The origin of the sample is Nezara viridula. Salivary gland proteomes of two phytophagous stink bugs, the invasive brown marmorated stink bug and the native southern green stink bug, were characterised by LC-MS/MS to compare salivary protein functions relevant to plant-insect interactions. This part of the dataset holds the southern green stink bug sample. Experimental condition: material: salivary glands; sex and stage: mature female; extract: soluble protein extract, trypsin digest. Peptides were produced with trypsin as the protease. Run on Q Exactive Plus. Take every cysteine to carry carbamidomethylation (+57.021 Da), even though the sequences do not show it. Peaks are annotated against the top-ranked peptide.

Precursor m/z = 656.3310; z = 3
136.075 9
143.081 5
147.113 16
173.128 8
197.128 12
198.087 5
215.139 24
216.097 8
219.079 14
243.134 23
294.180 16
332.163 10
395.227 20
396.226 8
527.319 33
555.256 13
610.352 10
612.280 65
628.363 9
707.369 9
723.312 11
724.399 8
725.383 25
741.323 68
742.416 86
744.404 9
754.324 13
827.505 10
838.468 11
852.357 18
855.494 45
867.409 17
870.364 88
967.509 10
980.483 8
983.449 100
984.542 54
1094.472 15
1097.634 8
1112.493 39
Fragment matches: y1 = 147.113; int(IT-H2O) = 197.128; int(TN-H2O) = 198.087; int(IT) = 215.139; int(TN) = 216.097; int(IE) = 243.134; y2 = 294.180; y3 = 395.227; b4-H2O = 396.226; b5 = 527.319; y4 = 555.256; b6-H2O = 610.352; y5 = 612.280; b6 = 628.363; y6-H2O = 723.312; b7-H2O = 724.399; b7-NH3 = 725.383; y6 = 741.323; b7 = 742.416; b8-NH3 = 838.468; y7-H2O = 852.357; b8 = 855.494; y7 = 870.364; b9-NH3 = 967.509; y8 = 983.449; b9 = 984.542; y9-H2O = 1094.472; y9 = 1112.493
Candidate: KLDGITNIELEEGCTFK 99%
Share of listed intensity explained: 88% | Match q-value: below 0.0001 | Protein: Agenet-like domain-containing protein (NEZAVI_LOCUS13491, A0A9P0HP43) | Organism: Nezara viridula | Order not shown by the fragments: K1-I5